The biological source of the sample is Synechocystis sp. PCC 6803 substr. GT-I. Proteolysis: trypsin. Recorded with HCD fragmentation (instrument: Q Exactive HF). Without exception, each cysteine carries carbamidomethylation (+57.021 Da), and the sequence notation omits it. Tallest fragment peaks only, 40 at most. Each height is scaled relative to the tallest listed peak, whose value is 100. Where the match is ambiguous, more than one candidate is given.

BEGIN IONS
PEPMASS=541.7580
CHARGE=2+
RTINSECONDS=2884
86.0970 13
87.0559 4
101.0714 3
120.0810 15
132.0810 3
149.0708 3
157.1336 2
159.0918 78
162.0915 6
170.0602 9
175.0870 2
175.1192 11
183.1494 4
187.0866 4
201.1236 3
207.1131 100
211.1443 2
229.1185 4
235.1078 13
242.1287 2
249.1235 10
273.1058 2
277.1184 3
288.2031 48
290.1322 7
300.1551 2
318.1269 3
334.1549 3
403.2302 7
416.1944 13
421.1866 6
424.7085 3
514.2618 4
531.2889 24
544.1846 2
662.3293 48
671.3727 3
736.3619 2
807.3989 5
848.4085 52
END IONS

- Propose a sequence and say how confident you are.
  SFWMQDLR (almost certain, 99%)

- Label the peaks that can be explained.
  86.0970: imm. L/I, 101.0714: imm. Q, 120.0810: imm. F, 159.0918: imm. W, 175.1192: y1, 201.1236: internal DL-CO, 207.1131: a2, 229.1185: internal DL, 235.1078: b2, 288.2031: y2, 290.1322: internal WM-CO, 318.1269: internal WM, 334.1549: internal FW, 403.2302: y3, 416.1944: y6-NH3^2+, 421.1866: b3, 424.7085: y6^2+, 514.2618: y4-NH3, 531.2889: y4, 662.3293: y5, 848.4085: y6

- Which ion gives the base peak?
  m/z 207.1131: a2, the first 2 residues (SF), charge 1+, minus CO.

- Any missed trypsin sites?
  No missed cleavages.

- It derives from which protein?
  Slr0600 protein (slr0600, P74746), residues 51 to 58.